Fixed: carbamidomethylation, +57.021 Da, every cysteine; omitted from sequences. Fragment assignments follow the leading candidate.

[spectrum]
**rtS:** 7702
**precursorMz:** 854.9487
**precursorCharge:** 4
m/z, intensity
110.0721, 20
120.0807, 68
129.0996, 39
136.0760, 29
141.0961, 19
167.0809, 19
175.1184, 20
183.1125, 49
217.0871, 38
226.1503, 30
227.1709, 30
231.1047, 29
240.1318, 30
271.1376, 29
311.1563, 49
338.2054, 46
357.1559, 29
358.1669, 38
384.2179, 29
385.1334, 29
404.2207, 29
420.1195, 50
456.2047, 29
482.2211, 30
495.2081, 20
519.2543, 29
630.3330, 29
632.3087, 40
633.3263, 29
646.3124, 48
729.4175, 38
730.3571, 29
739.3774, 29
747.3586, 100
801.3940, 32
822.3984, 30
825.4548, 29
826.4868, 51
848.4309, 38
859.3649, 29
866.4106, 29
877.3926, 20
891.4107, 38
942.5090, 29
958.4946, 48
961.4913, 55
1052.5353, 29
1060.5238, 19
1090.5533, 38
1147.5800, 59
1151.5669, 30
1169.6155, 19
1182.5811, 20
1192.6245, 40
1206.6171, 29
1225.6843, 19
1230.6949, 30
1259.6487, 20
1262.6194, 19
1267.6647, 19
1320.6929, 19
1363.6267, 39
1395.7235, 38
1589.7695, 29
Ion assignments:
175.12  y1
404.22  y3
519.25  y4
747.36  y6
961.49  y8
1090.55  y9
1147.58  y10
1363.63  y12
384.22  b5
1192.62  b13
730.36  y13-NH3(2+)
271.14  internal AAQ
120.08  immonium F
136.08  immonium Y
Candidate sequences:
* IAAGAAQQPNAAQYFVLLIITDGEITDLDQTR, 90%
Mods: none; Matched intensity: 28%; Precursor neutral mass: 3415.766 Da; Residues whose order the peaks leave open: I1-A5, A6-Q13, Y14-I20, T21-D22, I25-T26, D27-L28, Q30-T31

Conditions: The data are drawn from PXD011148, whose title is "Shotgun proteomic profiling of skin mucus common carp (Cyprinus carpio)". Sample: Cyprinus carpio. Conditions of this sample: material: skin mucus; treatment: non-exposed control; group: non-exposed control. Protease for the digest: trypsin. Run on TripleTOF 5600.